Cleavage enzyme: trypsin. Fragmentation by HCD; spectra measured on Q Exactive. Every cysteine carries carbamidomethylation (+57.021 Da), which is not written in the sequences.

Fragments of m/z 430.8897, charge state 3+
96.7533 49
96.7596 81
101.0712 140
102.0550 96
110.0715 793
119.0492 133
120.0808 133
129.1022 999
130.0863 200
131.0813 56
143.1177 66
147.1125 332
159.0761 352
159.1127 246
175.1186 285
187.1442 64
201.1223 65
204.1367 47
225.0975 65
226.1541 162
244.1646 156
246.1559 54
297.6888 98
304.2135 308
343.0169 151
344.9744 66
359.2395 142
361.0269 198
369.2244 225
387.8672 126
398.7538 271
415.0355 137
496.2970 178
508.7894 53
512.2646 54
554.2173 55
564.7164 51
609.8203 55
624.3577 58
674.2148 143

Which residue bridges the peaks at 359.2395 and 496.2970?
A difference of 137.0575 is observed; it matches histidine (H), residue mass 137.0589.

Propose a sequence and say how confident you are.
HSAEEIQHIAR, probability 99%

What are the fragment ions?
175.1186 is y1 | 246.1559 is y2 | 359.2395 is y3 | 496.2970 is y4 | 624.3577 is y5 | 369.2244 is y6(2+) | 225.0975 is b2 | 554.2173 is b5 | 101.0712 is Q immonium | 102.0550 is E immonium | 110.0715 is H immonium

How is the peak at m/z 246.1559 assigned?
Ion y2 is the peak at m/z 246.1559: the last 2 residues (AR), charge 1+.